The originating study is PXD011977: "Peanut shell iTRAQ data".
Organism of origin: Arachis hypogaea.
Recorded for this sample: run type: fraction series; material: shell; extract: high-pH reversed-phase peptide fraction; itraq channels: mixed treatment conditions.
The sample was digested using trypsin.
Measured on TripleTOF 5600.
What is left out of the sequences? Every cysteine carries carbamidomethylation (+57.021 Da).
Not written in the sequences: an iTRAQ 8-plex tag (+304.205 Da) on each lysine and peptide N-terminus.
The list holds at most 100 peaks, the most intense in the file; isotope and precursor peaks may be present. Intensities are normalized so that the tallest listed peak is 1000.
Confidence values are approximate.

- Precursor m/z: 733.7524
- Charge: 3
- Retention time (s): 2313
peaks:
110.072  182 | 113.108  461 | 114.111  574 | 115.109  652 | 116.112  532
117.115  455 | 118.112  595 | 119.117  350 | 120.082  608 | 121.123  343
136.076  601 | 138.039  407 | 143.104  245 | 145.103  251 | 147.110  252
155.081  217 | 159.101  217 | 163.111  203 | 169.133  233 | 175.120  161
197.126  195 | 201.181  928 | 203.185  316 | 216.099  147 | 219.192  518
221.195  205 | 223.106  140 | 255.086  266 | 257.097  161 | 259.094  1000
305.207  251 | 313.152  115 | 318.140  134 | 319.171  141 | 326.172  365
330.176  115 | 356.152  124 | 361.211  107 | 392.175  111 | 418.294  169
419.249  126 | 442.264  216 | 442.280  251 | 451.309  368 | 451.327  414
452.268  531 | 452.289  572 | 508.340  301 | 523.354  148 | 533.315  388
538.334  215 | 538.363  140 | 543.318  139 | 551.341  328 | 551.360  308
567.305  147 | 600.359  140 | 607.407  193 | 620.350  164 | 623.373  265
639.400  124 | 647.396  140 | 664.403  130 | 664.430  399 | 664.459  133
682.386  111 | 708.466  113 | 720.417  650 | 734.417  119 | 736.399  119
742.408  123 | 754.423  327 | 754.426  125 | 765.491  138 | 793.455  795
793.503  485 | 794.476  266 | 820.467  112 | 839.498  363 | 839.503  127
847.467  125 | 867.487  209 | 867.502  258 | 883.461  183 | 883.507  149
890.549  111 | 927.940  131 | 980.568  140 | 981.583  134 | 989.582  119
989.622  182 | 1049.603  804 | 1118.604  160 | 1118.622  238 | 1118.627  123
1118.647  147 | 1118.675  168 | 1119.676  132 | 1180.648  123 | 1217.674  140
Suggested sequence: FVIEPVEVVYPDGK (confident)
Molecular formula: C90[13C]14H163N21[15N]2O28
Error: -4.3 ppm
Explained intensity: 29%
Backbone bonds with an ion: 9 of 13
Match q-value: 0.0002
Order not fixed by the main ion series: E4-V6, V8-Y10
Fragment annotation:
y1: 451.33
y2: 508.34
y3: 623.37
y4: 720.42
b1: 452.29
b2: 551.34
b3: 664.43
b6: 989.58
b7: 1118.65
a2: 523.35
imm Y: 136.08
reporter: 113.11
reporter: 114.11
reporter: 115.11
reporter: 116.11
reporter: 117.12
reporter: 118.11
reporter: 119.12
reporter: 121.12